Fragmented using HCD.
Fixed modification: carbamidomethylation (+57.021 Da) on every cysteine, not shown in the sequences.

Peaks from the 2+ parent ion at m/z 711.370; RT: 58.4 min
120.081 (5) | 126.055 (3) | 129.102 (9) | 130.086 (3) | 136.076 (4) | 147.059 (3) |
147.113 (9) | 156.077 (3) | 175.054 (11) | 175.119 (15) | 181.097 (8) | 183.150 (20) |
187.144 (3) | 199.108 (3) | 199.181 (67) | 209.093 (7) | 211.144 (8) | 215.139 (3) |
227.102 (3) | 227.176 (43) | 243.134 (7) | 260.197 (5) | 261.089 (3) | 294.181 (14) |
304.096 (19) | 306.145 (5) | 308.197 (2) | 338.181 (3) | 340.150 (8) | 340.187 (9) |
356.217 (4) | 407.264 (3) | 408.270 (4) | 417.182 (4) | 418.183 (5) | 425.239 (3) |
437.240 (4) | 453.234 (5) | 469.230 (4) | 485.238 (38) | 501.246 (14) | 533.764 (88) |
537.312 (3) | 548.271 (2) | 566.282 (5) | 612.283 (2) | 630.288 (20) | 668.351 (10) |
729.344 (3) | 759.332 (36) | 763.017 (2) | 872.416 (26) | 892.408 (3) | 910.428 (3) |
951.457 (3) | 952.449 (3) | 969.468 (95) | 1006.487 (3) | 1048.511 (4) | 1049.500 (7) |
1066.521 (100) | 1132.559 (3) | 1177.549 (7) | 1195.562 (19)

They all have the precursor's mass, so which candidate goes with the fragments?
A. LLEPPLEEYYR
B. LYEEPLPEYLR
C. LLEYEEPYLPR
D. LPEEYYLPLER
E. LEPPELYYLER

A (LLEPPLEEYYR).

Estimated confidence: confident
Labelled peaks: y1+ 175.12 | y2+ 338.18 | y3+ 501.25 | y4+ 630.29 | y5+ 759.33 | y6+ 872.42 | y7+ 969.47 | y7++ 485.24 | y8+ 1066.52 | y8++ 533.76 | y9+ 1195.56 | b2+ 227.18 | b3+ 356.22 | y4-H2O+ 612.28 | y7-H2O+ 951.46 | y7-NH3+ 952.45 | y8-H2O+ 1048.51 | y8-NH3+ 1049.50 | y9-H2O+ 1177.55 | a2+ 199.18 | internal-PL-CO 183.15 | internal-EP-CO 199.11 | internal-EP-H2O 209.09 | internal-PL 211.14 | internal-LE-CO 215.14 | internal-EP 227.10 | internal-LE 243.13 | internal-PPL 308.20 | internal-LEP 340.19 | internal-LEPP 437.24 | internal-PLEE 469.23 | internal-PPLEE 566.28 | internal-PPLEEY 729.34 | immonium Y 136.08